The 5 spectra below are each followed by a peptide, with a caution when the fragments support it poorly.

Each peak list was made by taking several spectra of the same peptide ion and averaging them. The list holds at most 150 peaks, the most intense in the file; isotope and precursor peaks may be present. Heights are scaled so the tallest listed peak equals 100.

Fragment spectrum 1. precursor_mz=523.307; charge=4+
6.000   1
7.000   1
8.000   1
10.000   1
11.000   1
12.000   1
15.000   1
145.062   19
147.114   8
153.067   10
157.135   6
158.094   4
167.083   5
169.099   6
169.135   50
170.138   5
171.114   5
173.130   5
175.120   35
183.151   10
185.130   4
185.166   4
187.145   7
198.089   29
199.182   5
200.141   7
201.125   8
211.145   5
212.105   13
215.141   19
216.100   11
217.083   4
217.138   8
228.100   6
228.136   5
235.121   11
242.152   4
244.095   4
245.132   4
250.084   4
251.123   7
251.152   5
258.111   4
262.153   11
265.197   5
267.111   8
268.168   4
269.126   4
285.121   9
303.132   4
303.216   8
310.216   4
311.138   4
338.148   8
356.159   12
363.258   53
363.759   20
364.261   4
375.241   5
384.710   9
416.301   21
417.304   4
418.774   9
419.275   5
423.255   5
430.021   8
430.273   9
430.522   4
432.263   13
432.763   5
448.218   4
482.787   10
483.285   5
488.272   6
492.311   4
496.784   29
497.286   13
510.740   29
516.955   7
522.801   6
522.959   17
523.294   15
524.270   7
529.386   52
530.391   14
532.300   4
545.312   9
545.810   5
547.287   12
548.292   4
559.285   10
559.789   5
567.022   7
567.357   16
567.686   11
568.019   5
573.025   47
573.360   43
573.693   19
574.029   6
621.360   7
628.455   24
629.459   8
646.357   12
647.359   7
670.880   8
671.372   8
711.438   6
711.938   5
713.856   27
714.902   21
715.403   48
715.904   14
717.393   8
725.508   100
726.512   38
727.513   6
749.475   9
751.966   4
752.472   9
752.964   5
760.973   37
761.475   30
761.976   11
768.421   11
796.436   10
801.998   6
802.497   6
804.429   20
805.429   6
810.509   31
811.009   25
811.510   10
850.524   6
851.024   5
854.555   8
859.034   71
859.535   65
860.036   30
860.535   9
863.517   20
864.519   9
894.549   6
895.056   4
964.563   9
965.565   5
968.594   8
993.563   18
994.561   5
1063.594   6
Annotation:
- b(2), 145.06
- y(1)-NH3, 158.09
- int(AP), 169.10
- y(1), 175.12
- b(3)-H2O, 198.09
- y(3)-NH3++, 200.14
- b(3), 216.10
- int(NE), 244.10
- y(4)++, 265.20
- int(APV), 268.17
- b(4)-H2O, 285.12
- b(4), 303.13
- y(2), 303.22
- int(PVI), 310.22
- b(5)-H2O, 356.16
- y(6)++, 363.26
- y(6)++ iso1, 363.76
- y(6)++ iso2, 364.26
- y(3), 416.30
- y(3) iso1, 417.30
- y(7)-H2O++, 418.77
- y(7)-H2O++ iso1, 419.28
- y(4), 529.39
- y(4) iso1, 530.39
- y(15)+++, 573.03
- y(15)+++ iso1, 573.36
- y(15)+++ iso2, 573.69
- y(15)+++ iso3, 574.03
- y(5), 628.46
- y(5) iso1, 629.46
- y(12)++, 711.44
- y(12)++ iso1, 711.94
- y(6), 725.51
- y(6) iso1, 726.51
- y(6) iso2, 727.51
- y(13)-H2O++, 751.97
- y(13)++, 760.97
- y(13)++ iso1, 761.48
- y(13)++ iso2, 761.98
- y(14)-NH3++, 802.00
- y(14)-NH3++ iso1, 802.50
- y(14)++, 810.51
- y(14)++ iso1, 811.01
- y(14)++ iso2, 811.51
- y(15)-NH3++, 850.52
- y(15)-NH3++ iso1, 851.02
- y(7), 854.56
- y(15)++, 859.03
- y(15)++ iso1, 859.54
- y(15)++ iso2, 860.04
- y(15)++ iso3, 860.54
- y(16)++, 894.55
- y(16)++ iso1, 895.06
- y(8), 968.59
Peptide call: GSASAPVVRVPTNEPVIIKR
Conf.: confident
Competing matches: nothing close
Calculated monoisotopic mass: 2089.2008 Da
Backbone bonds with an ion: 15 of 19

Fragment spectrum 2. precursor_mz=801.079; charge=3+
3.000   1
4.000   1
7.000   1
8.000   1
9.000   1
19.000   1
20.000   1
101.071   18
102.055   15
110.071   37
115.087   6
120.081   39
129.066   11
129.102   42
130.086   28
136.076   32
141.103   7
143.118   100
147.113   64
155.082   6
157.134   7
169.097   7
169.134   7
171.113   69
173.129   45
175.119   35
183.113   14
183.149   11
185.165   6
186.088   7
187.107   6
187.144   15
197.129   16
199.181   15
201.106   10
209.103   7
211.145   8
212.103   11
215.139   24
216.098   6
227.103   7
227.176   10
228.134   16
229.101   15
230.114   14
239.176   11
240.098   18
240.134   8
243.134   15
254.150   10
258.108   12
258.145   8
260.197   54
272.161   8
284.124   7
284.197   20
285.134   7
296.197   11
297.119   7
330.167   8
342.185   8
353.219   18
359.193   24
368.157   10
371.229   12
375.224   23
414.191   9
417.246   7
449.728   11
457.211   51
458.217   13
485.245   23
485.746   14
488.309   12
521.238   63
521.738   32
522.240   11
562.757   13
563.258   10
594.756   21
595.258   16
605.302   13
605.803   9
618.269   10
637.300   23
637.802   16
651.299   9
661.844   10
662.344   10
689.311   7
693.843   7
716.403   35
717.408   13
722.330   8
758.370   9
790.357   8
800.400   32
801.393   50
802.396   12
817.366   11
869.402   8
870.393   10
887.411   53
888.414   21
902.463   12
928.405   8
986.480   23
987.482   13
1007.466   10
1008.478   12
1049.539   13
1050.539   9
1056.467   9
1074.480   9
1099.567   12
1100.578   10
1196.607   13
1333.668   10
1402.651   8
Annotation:
- immonium Q, 101.07
- immonium E, 102.06
- immonium H, 110.07
- immonium F, 120.08
- y(1)-H2O, 129.10
- y(1)-NH3, 130.09
- a(2), 143.12
- y(1), 147.11
- b(2), 171.11
- y(2), 260.20
- int(GEP), 284.12
- b(3), 284.20
- int(SLE), 330.17
- int(PML), 342.19
- b(4)-H2O, 353.22
- b(4), 371.23
- y(3), 375.22
- int(PMLD), 457.21
- int(PMLD) iso1, 458.22
- y(4), 488.31
- y(12)-H2O++, 693.84
- y(6), 716.40
- y(6) iso1, 717.41
- y(14)-NH3++, 758.37
- y(8), 902.46
- y(9), 1049.54
- y(9) iso1, 1050.54
- y(10), 1196.61
- y(11), 1333.67
Peptide call: GLLSLEQQGAAHFFGEPMLDIK
Conf.: confident
Competing matches: nothing close
Calculated monoisotopic mass: 2400.2148 Da
Backbone bonds with an ion: 12 of 21

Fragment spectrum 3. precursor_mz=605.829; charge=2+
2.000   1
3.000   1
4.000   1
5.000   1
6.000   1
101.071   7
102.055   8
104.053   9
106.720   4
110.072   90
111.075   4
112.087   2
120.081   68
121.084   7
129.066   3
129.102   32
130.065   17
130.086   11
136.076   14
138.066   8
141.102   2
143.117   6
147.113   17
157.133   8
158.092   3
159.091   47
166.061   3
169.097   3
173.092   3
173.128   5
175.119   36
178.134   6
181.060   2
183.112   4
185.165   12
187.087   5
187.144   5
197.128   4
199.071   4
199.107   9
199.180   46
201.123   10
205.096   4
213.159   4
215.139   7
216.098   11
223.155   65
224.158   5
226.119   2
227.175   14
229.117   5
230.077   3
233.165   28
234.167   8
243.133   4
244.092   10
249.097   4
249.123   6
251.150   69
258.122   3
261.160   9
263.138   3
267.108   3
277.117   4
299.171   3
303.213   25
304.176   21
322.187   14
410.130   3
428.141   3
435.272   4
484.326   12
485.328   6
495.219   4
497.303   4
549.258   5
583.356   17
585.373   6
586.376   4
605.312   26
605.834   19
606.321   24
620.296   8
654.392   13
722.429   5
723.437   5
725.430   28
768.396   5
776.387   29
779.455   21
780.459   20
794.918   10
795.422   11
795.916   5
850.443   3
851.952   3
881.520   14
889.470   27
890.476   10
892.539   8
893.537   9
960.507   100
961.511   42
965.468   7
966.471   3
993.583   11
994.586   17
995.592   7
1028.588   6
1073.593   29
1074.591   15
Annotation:
- int(AG-CO), 101.07
- immonium M, 104.05
- immonium H, 110.07
- immonium H iso1, 111.08
- immonium R-NH3, 112.09
- int(AG), 129.07
- y(1)-NH3, 158.09
- immonium W, 159.09
- y(1), 175.12
- a(2), 223.16
- a(2) iso1, 224.16
- b(2), 251.15
- b(3)-H2O, 304.18
- b(3), 322.19
- b(4), 435.27
- y(4), 549.26
- precursor++, 605.83
- y(5), 620.30
- y(7), 776.39
- y(8), 889.47
- y(8) iso1, 890.48
- y(9), 960.51
- y(9) iso1, 961.51
- y(10), 1073.59
- y(10) iso1, 1074.59
Peptide call: HLALGVAGWMR
Conf.: confident
Competing matches: nothing close
Calculated monoisotopic mass: 1209.6441 Da
Backbone bonds with an ion: 7 of 10

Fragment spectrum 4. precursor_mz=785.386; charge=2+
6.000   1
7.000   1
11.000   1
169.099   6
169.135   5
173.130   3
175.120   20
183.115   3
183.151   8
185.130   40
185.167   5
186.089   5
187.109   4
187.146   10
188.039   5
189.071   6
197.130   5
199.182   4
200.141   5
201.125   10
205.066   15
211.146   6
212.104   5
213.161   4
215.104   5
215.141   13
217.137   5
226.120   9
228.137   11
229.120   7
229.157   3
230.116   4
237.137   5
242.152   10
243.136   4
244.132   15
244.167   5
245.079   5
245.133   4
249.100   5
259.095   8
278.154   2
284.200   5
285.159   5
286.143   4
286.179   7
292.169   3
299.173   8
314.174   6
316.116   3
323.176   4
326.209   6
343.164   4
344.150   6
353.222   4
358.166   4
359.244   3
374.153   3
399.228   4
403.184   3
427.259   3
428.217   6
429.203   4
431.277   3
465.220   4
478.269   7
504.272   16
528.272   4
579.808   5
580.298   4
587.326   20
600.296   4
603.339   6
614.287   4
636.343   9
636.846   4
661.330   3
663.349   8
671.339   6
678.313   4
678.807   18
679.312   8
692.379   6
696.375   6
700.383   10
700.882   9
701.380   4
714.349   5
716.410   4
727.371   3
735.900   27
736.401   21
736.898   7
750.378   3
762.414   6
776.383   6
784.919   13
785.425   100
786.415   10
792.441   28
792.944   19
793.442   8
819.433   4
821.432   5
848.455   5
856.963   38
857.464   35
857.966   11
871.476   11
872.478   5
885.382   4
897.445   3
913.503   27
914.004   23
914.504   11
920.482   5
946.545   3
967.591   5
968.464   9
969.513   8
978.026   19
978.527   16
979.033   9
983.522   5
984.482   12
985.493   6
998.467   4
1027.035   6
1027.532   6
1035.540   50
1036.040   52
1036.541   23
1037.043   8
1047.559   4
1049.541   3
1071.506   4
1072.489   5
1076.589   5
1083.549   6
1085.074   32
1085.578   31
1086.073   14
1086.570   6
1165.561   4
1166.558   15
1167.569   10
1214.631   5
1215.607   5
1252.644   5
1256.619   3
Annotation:
- b(2), 189.07
- y(2)-H2O, 259.10
- y(3)-H2O, 358.17
- y(4), 504.27
- y(5), 603.34
- y(6), 750.38
- precursor-H2O++, 776.38
- y(7), 897.45
- y(8)-CH4SO, 920.48
- y(8), 984.48
- y(8) iso1, 985.49
- y(9), 1083.55
Peptide call: GMINAVSFM[Oxidation]VKVEE
Conf.: leaning
Competing matches: GM[Oxidation]INAVSFMVKVEE - doubtful
The site of the modification is ambiguous.

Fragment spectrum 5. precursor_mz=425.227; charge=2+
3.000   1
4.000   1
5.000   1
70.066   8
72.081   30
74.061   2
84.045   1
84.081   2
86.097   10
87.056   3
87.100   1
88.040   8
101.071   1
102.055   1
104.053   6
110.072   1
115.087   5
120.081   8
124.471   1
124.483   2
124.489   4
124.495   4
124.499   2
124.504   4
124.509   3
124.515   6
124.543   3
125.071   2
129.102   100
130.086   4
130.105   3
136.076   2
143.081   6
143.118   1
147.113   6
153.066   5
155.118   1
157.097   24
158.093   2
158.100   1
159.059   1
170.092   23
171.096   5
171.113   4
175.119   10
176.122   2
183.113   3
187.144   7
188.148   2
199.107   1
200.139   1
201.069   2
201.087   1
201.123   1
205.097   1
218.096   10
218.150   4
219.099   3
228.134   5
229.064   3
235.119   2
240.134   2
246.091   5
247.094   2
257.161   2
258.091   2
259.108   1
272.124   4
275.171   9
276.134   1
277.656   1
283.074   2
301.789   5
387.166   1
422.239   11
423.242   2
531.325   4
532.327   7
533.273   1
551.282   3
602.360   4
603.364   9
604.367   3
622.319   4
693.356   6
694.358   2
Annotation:
- immonium V, 72.08
- immonium E-H2O, 84.05
- immonium K-NH3, 84.08
- immonium E, 102.06
- int(AA-CO), 115.09
- immonium F, 120.08
- a(2), 129.10
- y(1)-NH3, 130.09
- a(2) iso1, 130.11
- int(AA), 143.08
- int(VA-CO), 143.12
- y(1), 147.11
- b(2), 157.10
- b(2) iso1, 158.10
- int(VA), 171.11
- a(3), 200.14
- int(AE), 201.09
- y(2)-NH3, 201.12
- int(FG), 205.10
- y(2), 218.15
- b(3), 228.13
- y(3)-H2O, 257.16
- int(AAE), 272.12
- y(3), 275.17
- int(FGA), 276.13
- y(4), 422.24
- y(4) iso1, 423.24
- y(5)-H2O, 533.27
- y(5), 551.28
- y(6), 622.32
- y(7), 693.36
- y(7) iso1, 694.36
Peptide call: GVAAEFGAK
Conf.: confident
Competing matches: nothing close
Calculated monoisotopic mass: 848.4392 Da
Backbone bonds with an ion: 7 of 8

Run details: The sample analysed here came from Escherichia coli. Peptides were fragmented with HCD.